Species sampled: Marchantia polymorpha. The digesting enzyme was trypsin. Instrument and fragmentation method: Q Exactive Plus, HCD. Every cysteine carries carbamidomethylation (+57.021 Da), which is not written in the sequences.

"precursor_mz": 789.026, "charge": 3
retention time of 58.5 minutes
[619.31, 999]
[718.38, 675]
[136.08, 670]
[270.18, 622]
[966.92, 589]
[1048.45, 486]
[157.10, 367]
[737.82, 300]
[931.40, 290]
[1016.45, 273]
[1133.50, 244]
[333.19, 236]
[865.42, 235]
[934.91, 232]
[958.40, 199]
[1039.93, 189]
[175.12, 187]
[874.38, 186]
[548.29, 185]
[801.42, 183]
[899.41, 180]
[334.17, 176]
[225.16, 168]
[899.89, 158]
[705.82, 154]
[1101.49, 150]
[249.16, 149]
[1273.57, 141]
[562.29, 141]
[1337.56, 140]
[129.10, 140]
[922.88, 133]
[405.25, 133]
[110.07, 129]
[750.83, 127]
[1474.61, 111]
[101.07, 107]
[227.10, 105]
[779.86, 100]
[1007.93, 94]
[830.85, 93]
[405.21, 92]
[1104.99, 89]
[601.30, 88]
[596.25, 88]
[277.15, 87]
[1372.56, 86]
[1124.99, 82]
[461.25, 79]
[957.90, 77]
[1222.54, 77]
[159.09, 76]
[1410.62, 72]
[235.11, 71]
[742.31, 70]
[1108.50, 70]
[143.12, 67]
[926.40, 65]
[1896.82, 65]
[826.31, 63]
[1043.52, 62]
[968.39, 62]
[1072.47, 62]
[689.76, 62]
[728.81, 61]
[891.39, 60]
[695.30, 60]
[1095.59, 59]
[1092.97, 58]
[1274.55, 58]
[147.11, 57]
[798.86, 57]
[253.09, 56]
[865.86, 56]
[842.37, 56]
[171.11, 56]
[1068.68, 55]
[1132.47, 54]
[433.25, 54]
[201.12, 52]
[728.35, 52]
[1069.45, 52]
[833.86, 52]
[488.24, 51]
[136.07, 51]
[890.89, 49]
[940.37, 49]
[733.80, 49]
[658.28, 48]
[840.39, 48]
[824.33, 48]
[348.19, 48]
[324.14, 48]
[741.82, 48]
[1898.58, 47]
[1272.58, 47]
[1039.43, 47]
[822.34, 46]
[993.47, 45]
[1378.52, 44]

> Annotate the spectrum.
- y1, 175.12
- y3, 333.19
- y4, 461.25
- y5, 562.29
- y6, 619.31
- y7, 718.38
- y8, 865.42
- y9, 993.47
- y11, 1222.54
- y12, 1337.56
- y13, 1474.61
- y13++, 737.82
- y14++, 830.85
- y15++, 874.38
- y16++, 931.40
- y17++, 966.92
- y18++, 1048.45
- y19++, 1104.99
- y20++, 1133.50
- b2, 157.10
- b3, 270.18
- b4, 433.25
- b13++, 750.83
- y8-CH4SO, 801.42
- y9-H2O++, 488.24
- y10-CH4SO, 1043.52
- y12-CH4SO, 1273.57
- y13-CH4SO++, 705.82
- y13-H2O++, 728.81
- y14-CH4SO++, 798.86
- y14-NH3++, 822.34
- y15-CH4SO++, 842.37
- y15-NH3++, 865.86
- y16-NH3++, 922.88
- y17-CH4SO++, 934.91
- y17-H2O++, 957.90
- y17-NH3++, 958.40
- y18-CH4SO++, 1016.45
- y18-H2O++, 1039.43
- y18-NH3++, 1039.93
- y20-CH4SO++, 1101.49
- y20-NH3++, 1124.99
- b6-NH3, 601.30
- b13-H2O++, 741.82
- b13-NH3++, 742.31
- b18-H2O++, 1007.93
- a2, 129.10
- a4, 405.25
- GL-CO internal, 143.12
- GL internal, 171.11
- YA internal, 235.11
- LY-CO internal, 249.16
- HD internal, 253.09
- LY internal, 277.15
- WH internal, 324.14
- GLY internal, 334.17
- LYA internal, 348.19
- immonium Q, 101.07
- immonium H, 110.07
- immonium Y, 136.08
- immonium W, 159.09

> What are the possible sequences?
VGLYANSWHDDNQM[Oxidation]VGTQGTR
Chance of being right: 99%

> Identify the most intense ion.
The peak at m/z 619.31 belongs to y6, i.e. the last 6 residues (GTQGTR), charge 1+.

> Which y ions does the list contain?
y1, y3, y4, y5, y6, y7, y8, y9, y11, y12, y13, y14, y15, y16, y17, y18, y19 and y20.